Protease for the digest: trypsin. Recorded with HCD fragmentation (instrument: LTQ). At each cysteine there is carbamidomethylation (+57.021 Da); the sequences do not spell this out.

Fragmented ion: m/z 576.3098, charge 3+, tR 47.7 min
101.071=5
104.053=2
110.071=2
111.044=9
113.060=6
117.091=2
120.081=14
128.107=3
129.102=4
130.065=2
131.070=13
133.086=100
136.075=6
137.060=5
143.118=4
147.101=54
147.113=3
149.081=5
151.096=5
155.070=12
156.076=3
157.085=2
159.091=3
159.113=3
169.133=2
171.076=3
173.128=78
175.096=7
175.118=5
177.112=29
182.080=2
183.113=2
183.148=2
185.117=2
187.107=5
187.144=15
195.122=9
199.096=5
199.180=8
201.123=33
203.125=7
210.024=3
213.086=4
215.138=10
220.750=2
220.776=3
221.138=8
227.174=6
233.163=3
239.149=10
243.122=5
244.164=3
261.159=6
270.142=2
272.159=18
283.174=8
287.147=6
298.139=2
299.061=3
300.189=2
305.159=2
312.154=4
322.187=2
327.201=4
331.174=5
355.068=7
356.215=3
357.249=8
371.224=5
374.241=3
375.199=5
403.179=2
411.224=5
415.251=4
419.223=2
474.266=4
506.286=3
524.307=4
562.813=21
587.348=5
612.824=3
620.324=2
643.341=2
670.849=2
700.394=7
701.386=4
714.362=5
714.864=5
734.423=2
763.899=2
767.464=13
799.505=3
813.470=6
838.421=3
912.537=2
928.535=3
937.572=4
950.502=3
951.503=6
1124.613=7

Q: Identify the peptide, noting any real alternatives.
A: TVVSTDPDVIHQIFR, 99%

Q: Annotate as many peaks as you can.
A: {"101.071": "Q immonium", "110.071": "H immonium", "120.081": "F immonium", "173.128": "a2", "175.118": "y1", "183.113": "b2-H2O", "201.123": "b2", "300.189": "b3", "305.159": "y2-NH3", "312.154": "internal PDV", "322.187": "y2", "403.179": "internal VSTD", "562.813": "y9++", "620.324": "y10++", "670.849": "y11++", "700.394": "y5", "714.362": "y12++", "714.864": "y12++ 13C", "763.899": "y13++", "813.470": "y6", "912.537": "y7", "1124.613": "y9"}

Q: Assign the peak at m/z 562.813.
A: The identity of the m/z 562.813 peak is y9++: the last 9 residues (PDVIHQIFR), charge 2+.

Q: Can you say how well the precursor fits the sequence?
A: That is an error of +1.5 ppm, since the calculated m/z is 576.3089.

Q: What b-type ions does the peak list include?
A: b2 and b3.

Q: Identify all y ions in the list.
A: y1, y2, y5, y6, y7, y9, y10, y11, y12 and y13.